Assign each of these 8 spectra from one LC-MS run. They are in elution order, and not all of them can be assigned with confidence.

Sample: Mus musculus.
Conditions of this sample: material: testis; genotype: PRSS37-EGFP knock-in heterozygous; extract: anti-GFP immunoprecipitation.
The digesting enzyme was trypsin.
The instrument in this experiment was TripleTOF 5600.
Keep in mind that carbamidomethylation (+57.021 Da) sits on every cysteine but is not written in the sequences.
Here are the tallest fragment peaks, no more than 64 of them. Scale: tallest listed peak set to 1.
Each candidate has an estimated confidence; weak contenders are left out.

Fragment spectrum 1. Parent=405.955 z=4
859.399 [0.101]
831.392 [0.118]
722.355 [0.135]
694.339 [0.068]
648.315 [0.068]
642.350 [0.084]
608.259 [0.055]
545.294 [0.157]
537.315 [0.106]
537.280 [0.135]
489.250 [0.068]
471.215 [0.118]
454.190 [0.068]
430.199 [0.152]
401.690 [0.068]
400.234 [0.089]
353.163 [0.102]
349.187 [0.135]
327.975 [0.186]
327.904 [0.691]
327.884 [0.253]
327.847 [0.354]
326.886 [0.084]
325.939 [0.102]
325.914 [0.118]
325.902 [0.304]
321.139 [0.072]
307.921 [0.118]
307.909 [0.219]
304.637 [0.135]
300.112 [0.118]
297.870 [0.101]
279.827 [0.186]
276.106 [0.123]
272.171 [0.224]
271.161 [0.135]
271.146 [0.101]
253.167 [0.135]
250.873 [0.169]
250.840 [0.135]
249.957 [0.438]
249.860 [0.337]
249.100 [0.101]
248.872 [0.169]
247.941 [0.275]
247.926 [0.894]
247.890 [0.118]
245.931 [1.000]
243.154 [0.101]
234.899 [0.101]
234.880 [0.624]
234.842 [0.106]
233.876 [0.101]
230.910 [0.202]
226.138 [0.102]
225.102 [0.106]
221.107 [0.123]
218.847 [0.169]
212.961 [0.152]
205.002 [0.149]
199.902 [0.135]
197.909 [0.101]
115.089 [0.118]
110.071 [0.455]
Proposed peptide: HCRPGPPGPQHQPR, very likely, 90%
Peak identities:
ion	m/z
imm(H)	110.071
y2	272.171
b5^2	304.637
b6^2	353.163
y3	400.234
b7^2	401.690
b8^2	430.199
b3	454.190
y4	537.280
b5	608.259
y5-17	648.315
a8	831.392
b8	859.399

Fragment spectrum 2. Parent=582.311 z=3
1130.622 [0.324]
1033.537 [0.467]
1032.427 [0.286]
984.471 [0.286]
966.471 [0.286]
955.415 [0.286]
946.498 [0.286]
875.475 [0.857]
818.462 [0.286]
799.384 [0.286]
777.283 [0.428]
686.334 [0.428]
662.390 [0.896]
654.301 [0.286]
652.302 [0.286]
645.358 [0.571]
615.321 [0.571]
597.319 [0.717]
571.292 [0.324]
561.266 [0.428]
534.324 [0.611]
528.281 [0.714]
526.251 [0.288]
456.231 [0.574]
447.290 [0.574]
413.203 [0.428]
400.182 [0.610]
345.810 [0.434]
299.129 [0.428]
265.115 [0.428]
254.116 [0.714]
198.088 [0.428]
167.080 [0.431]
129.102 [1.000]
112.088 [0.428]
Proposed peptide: KTGSPGSPSAGGVQSTAKK, very likely, 90%
Peak identities:
ion	m/z
y1-18	129.102
y4	447.290
b6	528.281
y5	534.324
b7	615.321
y6-17	645.358
y6	662.390
b9	799.384
y8	818.462
b12-18	966.471
b12	984.471
y12	1130.622

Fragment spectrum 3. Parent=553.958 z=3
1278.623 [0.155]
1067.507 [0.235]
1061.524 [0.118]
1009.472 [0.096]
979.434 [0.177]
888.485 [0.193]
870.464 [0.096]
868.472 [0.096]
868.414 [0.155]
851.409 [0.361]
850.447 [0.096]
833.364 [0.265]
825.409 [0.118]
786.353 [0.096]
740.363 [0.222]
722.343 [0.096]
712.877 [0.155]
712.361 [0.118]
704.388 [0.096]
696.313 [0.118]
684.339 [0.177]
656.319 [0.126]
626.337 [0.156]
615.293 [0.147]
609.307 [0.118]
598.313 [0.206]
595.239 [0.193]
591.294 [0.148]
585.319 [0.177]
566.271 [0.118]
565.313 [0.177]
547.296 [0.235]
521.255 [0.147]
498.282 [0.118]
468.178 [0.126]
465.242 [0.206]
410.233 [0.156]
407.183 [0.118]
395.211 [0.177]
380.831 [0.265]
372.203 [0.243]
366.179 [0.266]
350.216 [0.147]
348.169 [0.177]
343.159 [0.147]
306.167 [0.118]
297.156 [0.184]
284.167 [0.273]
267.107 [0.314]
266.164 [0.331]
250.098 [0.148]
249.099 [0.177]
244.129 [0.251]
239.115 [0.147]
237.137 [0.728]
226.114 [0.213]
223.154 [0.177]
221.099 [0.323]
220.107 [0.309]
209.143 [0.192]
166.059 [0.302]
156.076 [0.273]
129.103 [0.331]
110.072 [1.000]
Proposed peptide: VHLDKAQQNNVEHK, near certain, 99%
Peak identities:
ion	m/z
imm(H)	110.072
a2	209.143
b2	237.137
y2	284.167
int NVE	343.159
b3	350.216
y3-18	395.211
b4	465.242
b10-17^2	566.271
y10^2	598.313
y5-17	609.307
y5	626.337
y12^2	712.361
y6-18	722.343
y6	740.363
y7-17	851.409
y7	868.414
y8-17	979.434
y9	1067.507

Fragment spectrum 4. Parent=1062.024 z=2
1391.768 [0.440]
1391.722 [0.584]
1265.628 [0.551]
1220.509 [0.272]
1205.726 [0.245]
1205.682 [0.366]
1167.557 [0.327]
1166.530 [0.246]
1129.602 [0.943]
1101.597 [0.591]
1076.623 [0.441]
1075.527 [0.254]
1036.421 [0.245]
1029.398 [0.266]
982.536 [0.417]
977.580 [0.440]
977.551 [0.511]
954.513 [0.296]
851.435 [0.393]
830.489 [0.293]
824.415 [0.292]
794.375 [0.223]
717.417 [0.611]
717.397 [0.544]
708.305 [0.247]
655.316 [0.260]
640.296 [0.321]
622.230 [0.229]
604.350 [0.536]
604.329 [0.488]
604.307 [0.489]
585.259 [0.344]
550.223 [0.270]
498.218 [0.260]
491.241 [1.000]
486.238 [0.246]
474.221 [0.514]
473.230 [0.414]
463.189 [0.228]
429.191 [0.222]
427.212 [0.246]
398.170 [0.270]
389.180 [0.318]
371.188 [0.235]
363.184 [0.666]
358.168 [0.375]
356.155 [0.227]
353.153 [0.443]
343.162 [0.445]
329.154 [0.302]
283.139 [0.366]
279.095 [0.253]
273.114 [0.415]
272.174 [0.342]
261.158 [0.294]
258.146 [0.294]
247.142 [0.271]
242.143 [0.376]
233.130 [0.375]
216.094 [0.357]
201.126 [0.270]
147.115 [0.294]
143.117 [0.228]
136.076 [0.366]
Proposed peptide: AATGNTSEGEEVFLLIQSEK, near certain, 99%
Peak identities:
ion	m/z
y1	147.115
y2-18	258.146
b4-18	283.139
y3	363.184
b5-17	398.170
y4-18	473.230
y4-17	474.221
y4	491.241
b7-18	585.259
y5	604.329
y6	717.417
y7	830.489
y8	977.580
b11-18	1029.398
y9	1076.623
y10	1205.682
y12	1391.722

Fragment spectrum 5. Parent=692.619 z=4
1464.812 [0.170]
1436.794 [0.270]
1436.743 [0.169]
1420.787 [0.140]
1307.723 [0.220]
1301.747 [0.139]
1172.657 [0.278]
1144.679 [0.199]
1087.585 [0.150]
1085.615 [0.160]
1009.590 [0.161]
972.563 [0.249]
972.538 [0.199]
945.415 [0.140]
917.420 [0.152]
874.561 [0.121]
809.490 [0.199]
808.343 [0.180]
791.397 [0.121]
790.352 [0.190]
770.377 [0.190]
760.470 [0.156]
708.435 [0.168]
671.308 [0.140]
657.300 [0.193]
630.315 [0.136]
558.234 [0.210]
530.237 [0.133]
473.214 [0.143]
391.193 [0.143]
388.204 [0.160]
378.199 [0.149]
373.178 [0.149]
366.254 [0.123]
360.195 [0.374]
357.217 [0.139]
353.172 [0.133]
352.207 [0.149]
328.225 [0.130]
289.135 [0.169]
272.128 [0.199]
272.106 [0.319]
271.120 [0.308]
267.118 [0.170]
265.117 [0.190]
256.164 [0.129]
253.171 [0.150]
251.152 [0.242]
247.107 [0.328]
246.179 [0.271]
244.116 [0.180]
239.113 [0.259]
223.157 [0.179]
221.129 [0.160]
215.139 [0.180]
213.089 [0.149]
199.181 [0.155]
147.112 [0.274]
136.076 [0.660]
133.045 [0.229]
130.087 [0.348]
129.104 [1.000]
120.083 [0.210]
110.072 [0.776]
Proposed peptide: CKVDGFTHLYTLILRPDLSYEVK, toss-up, 60%
Peak identities:
ion	m/z
imm(H)	110.072
imm(F)	120.083
y1-18	129.104
y1-17	130.087
a1	133.045
imm(Y)	136.076
y1	147.112
y2	246.179
b2-18	271.120
b2-17	272.106
b2	289.135
y3-18	357.217
int LYT	378.199
b3	388.204
b8^2	473.214
b7-18	790.352
a8	917.420
b8	945.415

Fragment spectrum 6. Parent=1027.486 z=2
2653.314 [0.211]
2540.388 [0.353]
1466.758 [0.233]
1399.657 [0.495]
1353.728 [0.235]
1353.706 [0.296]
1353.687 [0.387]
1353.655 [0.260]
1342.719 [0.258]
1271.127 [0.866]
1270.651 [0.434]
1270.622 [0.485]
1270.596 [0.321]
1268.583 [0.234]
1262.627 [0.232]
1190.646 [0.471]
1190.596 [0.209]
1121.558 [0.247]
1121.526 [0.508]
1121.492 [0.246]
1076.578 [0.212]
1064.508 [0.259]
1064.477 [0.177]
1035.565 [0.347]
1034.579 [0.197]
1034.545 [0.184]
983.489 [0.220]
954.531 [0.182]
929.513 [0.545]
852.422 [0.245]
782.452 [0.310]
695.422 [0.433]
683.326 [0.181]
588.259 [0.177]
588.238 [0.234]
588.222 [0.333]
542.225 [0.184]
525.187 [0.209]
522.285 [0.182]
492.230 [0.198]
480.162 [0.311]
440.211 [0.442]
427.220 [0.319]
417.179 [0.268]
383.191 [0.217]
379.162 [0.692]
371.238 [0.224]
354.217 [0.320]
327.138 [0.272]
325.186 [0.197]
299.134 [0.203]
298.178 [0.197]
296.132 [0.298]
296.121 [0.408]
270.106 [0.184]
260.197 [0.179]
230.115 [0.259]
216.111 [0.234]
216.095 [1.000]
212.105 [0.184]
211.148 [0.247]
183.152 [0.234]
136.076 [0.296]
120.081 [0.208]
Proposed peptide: SQYYIMFGPDICGFDIK, very likely, 90%
Peak identities:
ion	m/z
imm(F)	120.081
imm(Y)	136.076
b2	216.095
y2	260.197
int GPD	270.106
b3	379.162
int GPDI	383.191
int FGPD	417.179
y4	522.285
b4	542.225
y7	852.422
y9	1064.508
y10	1121.526
y11	1268.583
y12	1399.657

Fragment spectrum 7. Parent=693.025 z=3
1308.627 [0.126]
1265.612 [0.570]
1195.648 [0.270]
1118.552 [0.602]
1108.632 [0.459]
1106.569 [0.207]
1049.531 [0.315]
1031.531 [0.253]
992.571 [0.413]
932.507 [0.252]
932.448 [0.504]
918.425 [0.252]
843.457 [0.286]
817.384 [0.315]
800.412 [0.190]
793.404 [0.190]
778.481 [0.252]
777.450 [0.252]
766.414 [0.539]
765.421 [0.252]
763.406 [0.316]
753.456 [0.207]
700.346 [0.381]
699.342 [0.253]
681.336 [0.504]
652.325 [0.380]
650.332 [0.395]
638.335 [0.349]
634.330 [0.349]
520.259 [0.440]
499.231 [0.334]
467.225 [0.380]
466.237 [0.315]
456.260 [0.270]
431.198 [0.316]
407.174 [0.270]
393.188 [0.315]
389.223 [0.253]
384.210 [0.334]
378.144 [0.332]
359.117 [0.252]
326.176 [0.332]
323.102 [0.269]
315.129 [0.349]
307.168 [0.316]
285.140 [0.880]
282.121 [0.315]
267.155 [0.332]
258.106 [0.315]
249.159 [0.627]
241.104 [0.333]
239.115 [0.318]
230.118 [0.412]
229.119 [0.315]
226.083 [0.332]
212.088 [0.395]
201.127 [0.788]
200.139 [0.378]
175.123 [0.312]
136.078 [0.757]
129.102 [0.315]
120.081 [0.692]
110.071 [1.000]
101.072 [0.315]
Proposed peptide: ENDILNIFSVASGHLYER, very likely, 90%
Peak identities:
ion	m/z
imm(H)	110.071
imm(F)	120.081
imm(Y)	136.078
b2-18	226.083
b3	359.117
y3	467.225
y12-17^2	681.336
b6	699.342
y5-17	700.346
y8	932.448
y9	1031.531
y10	1118.552
y11	1265.612

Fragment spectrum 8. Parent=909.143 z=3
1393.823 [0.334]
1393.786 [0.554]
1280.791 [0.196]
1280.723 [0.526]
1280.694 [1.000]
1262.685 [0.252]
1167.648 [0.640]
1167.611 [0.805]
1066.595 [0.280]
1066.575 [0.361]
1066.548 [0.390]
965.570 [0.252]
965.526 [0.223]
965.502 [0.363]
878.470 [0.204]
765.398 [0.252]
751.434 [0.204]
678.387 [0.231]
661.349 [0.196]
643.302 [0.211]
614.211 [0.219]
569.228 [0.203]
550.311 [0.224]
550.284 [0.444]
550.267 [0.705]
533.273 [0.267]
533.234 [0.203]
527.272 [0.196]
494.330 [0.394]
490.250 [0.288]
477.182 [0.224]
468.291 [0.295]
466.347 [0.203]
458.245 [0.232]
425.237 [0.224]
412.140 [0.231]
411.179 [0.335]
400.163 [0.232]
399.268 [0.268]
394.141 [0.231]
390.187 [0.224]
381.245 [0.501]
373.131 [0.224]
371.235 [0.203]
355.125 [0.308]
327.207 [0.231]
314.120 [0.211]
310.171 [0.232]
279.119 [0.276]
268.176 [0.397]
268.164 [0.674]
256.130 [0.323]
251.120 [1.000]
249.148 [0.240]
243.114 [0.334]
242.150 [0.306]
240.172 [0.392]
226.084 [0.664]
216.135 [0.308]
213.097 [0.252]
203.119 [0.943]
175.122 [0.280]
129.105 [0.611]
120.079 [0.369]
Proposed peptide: FMENQGASSPGILILTTSLSKPFMR, very likely, 90%
Peak identities:
ion	m/z
imm(F)	120.079
y1	175.122
a2	251.120
int PGI	268.164
b2	279.119
y4	550.284
y5-17	661.349
y5	678.387
y6	765.398
y8	965.526
y9	1066.575
y10	1167.611
y11-18	1262.685
y11	1280.694
y12	1393.786